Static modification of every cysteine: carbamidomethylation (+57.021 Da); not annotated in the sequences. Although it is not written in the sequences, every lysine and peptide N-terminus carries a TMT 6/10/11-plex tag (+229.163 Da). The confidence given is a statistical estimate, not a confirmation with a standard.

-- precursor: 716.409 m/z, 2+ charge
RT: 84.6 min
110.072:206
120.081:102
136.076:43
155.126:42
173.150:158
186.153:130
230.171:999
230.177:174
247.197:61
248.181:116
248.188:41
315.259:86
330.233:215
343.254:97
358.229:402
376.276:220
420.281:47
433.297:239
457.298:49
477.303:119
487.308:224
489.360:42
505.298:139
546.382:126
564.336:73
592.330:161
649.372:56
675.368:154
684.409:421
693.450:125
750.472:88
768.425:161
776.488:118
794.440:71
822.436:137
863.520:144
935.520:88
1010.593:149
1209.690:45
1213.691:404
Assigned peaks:
- y1+ +K, 376.276
- y2+ +G, 433.297
- y3+ +L, 546.382
- y4+ +F, 693.450
- b1+ +Q, 358.229
- b2+ +F, 505.298
- b3+ +S, 592.330
- y5-CH4SO+, 776.488
- y6-CH4SO+, 863.520
- y7-CH4SO+, 1010.593
- b4-CH4SO+, 675.368
- b5-CH4SO+, 822.436
- b6-CH4SO+, 935.520
- a1+, 330.233
- a2+, 477.303
- a3+, 564.336
- parent-CH4SO++, 684.409
- F immonium, 120.081
- whole tag, 230.171
Best match: QFSM[+15.9949]FLGK - confident, 99%
Backbone bonds with an ion: 7 of 7 | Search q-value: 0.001 | Source protein: Glutathione S-transferase Mu 3 (GSTM3, P21266) | Residues: 141-148 | Protein's organism: Homo sapiens | Order not fixed by the main ion series: none

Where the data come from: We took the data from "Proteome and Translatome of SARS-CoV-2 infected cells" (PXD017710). The sample was prepared from Homo sapiens. Recorded for this sample: run type: fraction series; material: cells; fraction: 8. Digest: trypsin. For these measurements the instrument was Q Exactive HF and fragmentation was done by HCD.